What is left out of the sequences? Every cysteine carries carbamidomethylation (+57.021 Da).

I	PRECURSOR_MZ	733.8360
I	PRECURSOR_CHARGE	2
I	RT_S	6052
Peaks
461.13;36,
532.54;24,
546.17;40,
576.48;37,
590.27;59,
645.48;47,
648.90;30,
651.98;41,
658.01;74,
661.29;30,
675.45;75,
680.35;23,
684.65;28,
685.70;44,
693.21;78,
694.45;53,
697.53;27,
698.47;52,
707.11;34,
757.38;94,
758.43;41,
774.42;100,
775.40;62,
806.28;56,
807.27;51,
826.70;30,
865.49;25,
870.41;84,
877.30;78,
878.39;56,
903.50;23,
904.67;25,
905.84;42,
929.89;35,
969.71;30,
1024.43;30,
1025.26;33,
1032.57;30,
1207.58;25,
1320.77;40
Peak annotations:
  693.21 y(6)
  806.28 y(7)
  877.30 y(8)
  1024.43 y(9)
  590.27 b(6)
  661.29 b(7)
  774.42 b(8)
  775.40 b(8) iso1
  878.39 y(8) iso1
Putative IDs:
1) VANSAFALDDSDLE: 0.90
Mods: none | Molecular formula: C62H95N15O26 | Error: +0.1 ppm | Intensity explained: 30% | Cleavages seen: 4 of 13 | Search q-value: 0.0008 | Protein match: CUE domain-containing protein 5 (SPBC16E9.02c, O14319) | Precursor neutral mass: 1465.657 Da

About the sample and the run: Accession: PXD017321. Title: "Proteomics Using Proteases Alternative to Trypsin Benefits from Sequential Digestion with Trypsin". The origin of the sample is Schizosaccharomyces pombe OY26. The instrument in this experiment was LTQ Orbitrap Elite; ions were fragmented by CID. The fragment scans are low resolution (about ±0.5 m/z).